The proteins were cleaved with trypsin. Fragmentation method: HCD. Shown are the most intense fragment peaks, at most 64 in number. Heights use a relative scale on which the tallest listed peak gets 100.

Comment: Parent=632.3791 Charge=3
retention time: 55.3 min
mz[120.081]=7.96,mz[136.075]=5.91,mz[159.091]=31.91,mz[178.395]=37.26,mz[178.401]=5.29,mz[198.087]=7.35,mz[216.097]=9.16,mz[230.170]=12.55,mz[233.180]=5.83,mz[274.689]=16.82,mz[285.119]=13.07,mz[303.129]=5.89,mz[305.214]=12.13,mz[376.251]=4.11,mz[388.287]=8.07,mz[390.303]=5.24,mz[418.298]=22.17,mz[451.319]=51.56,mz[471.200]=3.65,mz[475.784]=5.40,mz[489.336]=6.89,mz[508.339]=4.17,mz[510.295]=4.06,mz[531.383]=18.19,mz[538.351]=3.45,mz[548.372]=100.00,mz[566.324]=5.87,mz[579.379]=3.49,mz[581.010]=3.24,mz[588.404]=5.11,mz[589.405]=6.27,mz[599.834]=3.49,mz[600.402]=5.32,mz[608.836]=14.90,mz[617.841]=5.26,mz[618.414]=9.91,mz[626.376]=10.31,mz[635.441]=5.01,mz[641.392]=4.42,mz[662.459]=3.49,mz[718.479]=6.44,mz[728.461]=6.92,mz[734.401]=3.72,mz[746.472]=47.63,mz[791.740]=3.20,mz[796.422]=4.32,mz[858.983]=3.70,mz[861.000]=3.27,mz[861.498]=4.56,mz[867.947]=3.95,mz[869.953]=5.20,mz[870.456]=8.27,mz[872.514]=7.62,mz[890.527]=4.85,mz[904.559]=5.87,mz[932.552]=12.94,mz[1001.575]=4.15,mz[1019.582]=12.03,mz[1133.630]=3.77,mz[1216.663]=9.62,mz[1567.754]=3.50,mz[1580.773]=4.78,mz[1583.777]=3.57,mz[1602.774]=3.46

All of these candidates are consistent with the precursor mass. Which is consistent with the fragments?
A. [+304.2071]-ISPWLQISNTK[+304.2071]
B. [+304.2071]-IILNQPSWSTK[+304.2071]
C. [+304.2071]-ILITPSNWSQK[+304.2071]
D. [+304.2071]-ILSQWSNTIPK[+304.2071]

Answer: D ([+304.2071]-ILSQWSNTIPK[+304.2071]).

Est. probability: 0.99
Fragment matches: 548.372 y2 | 451.319 y1 | 746.472 b4 | 159.091 immonium W | 418.298 b1 | 531.383 b2 | 274.689 y2^2+ | 285.119 internal SNT-18 | 932.552 b5 | 305.214 whole tag | 1019.582 b6 | 626.376 p-18^3+ | 618.414 b3 | 1216.663 b8-18 | 216.097 internal SQ | 198.087 internal SQ-18 | 728.461 b4-18 | 718.479 a4 | 303.129 internal SNT | 904.559 a5 | 566.324 y7-18^2+ | 600.402 b3-18 | 390.303 a1 | 1001.575 b6-18 | 1133.630 b7